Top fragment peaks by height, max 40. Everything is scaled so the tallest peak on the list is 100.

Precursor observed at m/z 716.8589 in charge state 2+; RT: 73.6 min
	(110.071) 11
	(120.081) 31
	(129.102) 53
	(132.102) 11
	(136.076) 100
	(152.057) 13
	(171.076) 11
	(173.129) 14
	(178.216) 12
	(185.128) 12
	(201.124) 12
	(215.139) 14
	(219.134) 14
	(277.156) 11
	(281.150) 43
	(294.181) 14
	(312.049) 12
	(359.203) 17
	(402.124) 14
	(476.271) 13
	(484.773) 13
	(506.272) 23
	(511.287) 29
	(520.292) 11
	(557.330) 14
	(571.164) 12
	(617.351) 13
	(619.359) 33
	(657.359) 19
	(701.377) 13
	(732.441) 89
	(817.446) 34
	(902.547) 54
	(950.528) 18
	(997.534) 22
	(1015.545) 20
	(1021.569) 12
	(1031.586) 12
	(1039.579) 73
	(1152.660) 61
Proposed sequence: DDNGEGIILFRPS
ID confidence: 99%
PTMs: none
Calculated monoisotopic mass: 1431.6994 Da
Explained intensity: 28%
Protein: Protein disulfide-isomerase A3 (PDIA3, P30101)
Position in protein: 197-209
Taxon: Homo sapiens
Measured neutral mass: 1431.703 Da
Residues whose order the peaks leave open: D1-G4, G6-I7, R11-S13
Peaks accounted for: 359.20: y3 | 506.27: y4 | 619.36: y5 | 732.44: y6 | 902.55: y8 | 1031.59: y9 | 402.12: b4 | 571.16: b6-NH3 | 120.08: Imm-F

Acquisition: The material is from Homo sapiens. The sample: extract: HLA-I bound peptides (immunoprecipitation). The peptides under study were measured in the absence of a protease digestion step. Measured on Orbitrap Fusion Lumos (HCD).